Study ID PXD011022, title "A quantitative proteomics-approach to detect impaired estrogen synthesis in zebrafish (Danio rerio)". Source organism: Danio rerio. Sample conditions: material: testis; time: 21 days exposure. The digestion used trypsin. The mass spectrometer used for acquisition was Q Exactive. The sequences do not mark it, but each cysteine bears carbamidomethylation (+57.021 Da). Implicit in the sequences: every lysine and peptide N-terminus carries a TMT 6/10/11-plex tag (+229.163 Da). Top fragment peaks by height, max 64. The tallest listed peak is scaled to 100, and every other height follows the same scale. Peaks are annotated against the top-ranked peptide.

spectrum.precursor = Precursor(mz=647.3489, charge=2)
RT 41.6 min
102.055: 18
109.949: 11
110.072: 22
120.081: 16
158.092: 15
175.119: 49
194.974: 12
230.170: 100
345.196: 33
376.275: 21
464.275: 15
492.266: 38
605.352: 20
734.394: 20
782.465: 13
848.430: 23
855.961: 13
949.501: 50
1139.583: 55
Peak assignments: 102.055 -> Imm-E; 120.081 -> Imm-F; 158.092 -> y1-NH3; 175.119 -> y1; 230.170 -> cleaved tag; 345.196 -> b1; 464.275 -> a2; 492.266 -> b2; 605.352 -> b3; 734.394 -> b4; 848.430 -> b5
Peptide call: DFLENTIGR (0.99)
PTMs: only the fixed ones | Formula: C54[13C]4H93N14[15N]O18 | Mass error: -7.3 ppm | Bonds covered: 6 of 8 | Source protein: Collagen alpha-6(VI) chain isoform X1 (LOC100535278, A0AC58H351) | Protein positions: 641-649 | Precursor neutral mass: 1292.683 Da